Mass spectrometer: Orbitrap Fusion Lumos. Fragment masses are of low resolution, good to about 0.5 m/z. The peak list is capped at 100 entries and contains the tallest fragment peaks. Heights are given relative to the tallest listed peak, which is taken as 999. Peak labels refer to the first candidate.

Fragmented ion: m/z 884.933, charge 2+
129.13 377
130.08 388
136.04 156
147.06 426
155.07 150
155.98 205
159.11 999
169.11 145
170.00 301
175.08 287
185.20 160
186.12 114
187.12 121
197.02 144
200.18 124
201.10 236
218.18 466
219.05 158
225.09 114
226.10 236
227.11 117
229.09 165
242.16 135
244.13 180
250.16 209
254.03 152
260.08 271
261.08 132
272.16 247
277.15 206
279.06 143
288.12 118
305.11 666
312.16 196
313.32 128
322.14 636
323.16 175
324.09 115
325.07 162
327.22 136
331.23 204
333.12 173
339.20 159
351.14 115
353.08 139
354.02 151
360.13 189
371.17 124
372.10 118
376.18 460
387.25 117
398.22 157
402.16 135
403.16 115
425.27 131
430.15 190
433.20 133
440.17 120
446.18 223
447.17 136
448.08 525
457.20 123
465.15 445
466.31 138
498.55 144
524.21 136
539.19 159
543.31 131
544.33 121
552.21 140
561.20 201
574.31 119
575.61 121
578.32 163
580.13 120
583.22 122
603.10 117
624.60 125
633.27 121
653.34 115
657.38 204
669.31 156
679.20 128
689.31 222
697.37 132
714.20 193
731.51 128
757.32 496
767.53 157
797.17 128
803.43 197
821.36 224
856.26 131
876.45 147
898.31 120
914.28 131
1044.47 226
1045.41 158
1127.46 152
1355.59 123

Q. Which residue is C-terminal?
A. Lysine, written K.

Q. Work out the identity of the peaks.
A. y1 +K (147.06), y2 +A (218.18), y3 +L (331.23), y4 +D (446.18), y5 +D (561.20), y6 +K (689.31), y7 +N (803.43), y7++ (402.16), y9 +IQ (1044.47), b3 +WYD (465.15), b4 +L (578.32), y1-H2O (129.13), y1-NH3 (130.08), y2-NH3 (201.10), a2 (322.14), Y immonium (136.04), y9 isotope (1045.41)

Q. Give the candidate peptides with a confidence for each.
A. WYDLM[Oxidation]IQNKDDLAK
Reliability: near certain

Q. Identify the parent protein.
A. Succinate-semialdehyde dehydrogenase, mitochondrial (Aldh5a1, Q8BWF0), residues 115 to 128.

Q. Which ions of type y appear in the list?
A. y1, y2, y3, y4, y5, y6, y7 and y9.